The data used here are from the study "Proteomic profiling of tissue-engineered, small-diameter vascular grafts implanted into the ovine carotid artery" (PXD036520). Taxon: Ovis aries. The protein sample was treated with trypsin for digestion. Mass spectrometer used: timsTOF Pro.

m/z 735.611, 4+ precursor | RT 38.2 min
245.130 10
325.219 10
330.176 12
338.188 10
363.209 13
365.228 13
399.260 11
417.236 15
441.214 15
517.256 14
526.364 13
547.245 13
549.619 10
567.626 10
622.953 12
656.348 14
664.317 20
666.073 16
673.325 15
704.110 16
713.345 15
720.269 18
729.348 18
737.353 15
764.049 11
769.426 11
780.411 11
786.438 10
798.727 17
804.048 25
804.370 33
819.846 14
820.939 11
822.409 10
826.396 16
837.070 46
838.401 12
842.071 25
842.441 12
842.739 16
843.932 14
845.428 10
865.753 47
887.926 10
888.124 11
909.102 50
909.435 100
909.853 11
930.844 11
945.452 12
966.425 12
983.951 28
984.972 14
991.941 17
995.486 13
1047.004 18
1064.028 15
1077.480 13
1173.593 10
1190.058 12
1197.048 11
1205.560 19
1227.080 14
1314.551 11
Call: TLMALGSLAVTKN[Deamidated]DGHYRGDPNWFM[Oxidation]K
Probability correct: 0.45
Observed mass: 2938.415 Da
Assigned peaks:
mz,ion
909.435,y24^3 isotope
909.102,y24^3
804.048,y21^3
1205.560,y21^2
991.941,y16^2
441.214,y3
656.348,b7-18
819.846,y13^2
838.401,y6
769.426,b8-18
1197.048,y21-17^2